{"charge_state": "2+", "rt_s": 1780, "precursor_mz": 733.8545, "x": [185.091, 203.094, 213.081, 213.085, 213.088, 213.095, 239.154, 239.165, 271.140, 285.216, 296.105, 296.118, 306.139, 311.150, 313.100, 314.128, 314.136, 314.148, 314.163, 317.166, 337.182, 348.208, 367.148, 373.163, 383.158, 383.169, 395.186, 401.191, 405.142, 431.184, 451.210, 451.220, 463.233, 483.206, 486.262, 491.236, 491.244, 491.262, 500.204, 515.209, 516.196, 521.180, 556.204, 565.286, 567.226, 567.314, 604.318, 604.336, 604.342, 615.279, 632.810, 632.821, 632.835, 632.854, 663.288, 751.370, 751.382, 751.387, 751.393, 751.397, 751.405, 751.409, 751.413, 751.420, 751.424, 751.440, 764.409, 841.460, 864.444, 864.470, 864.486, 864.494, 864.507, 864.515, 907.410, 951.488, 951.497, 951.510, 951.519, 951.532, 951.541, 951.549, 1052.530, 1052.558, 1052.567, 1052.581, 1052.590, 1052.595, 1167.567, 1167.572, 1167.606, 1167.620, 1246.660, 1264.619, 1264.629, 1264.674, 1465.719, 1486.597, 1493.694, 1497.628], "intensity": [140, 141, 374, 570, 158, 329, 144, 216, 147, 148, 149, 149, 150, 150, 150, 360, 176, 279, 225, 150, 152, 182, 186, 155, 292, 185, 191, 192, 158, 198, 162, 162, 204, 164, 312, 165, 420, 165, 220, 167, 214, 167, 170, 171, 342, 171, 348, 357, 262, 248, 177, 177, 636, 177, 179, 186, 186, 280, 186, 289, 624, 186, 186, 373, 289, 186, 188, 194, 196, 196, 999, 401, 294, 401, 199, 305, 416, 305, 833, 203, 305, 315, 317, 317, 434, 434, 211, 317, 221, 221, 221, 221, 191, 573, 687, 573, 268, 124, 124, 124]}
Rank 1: SDPDTSLFINVCR
Confidence: 90%
Other contenders: n/a
Elemental formula: C62H99N17O22S
Error: +5.0 ppm
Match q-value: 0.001
Protein: Cation-independent mannose-6-phosphate receptor (IGF2R, P11717)
Taxon: Homo sapiens
Peaks accounted for: [(491.236, "y4"), (516.196, "b5"), (604.318, "y5"), (632.821, "y11(2+)"), (751.393, "y6"), (864.470, "y7"), (951.510, "y8"), (1052.558, "y9"), (1167.572, "y10"), (1264.629, "y11")]

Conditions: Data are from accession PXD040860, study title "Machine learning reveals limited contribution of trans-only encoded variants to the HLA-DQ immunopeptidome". Origin (species): Homo sapiens. The sample: run type: fraction series; strain: IHW09075; material: HLA-homozygous B lymphoblastoid cells; medium: RPMI with 15% fetal bovine serum and sodium pyruvate; extract: HLA-DQ-bound peptides (SPVL3 antibody affinity eluate); fraction: RP-HPLC fraction 23. Digestion protocol: none (no protease). Which instrument? TripleTOF 5600.